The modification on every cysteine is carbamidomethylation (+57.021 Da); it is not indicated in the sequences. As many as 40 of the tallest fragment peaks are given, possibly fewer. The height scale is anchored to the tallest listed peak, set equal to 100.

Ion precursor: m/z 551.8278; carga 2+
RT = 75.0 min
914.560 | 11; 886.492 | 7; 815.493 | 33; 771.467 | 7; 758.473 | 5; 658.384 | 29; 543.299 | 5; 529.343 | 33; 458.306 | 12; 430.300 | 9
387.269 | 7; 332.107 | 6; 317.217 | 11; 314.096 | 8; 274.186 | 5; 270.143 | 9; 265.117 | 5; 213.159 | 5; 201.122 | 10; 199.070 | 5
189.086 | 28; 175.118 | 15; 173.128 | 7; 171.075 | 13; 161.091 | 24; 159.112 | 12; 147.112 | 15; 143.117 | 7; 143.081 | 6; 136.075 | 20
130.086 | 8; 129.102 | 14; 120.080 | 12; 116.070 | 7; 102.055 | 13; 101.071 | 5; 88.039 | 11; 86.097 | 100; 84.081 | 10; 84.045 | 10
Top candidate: TSVGNTILGIK - 99%
Modified residues: none
Formula: C48H87N13O16
Calculated mass: 1101.6394 Da
Error: +1.5 ppm
Matched intensity: 52%
Backbone bonds with an ion: 6 of 10
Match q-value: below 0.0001
Neutral mass: 1101.641 Da
Stretches of unproven order: T1-S2, N5-I7, G9-I10
Peak annotations: imm. L/I at 86.097, y8 at 815.493, b2 at 189.086, a2 at 161.091, y1 at 147.112, y1-18 at 129.102, b2-18 at 171.075, y9 at 914.560, y3 at 317.217, imm. K-17 at 84.081, y4 at 430.300, b3-18 at 270.143, y1-17 at 130.086, y7 at 758.473
Further peaks fit a co-eluting peptide: ESDLEAALVR (2+), giving y1 at 175.118, y2 at 274.186, b3 at 332.107, y3 at 387.269, y4 at 458.306, y5 at 529.343, y6 at 658.384, y7 at 771.467, y8 at 886.492

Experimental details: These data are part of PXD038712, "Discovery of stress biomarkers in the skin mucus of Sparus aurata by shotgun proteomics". The sample was sourced from Sparus aurata. The sample: material: skin mucus; treatment: hypoxia. enzyme=trypsin. Source instrument: Q Exactive.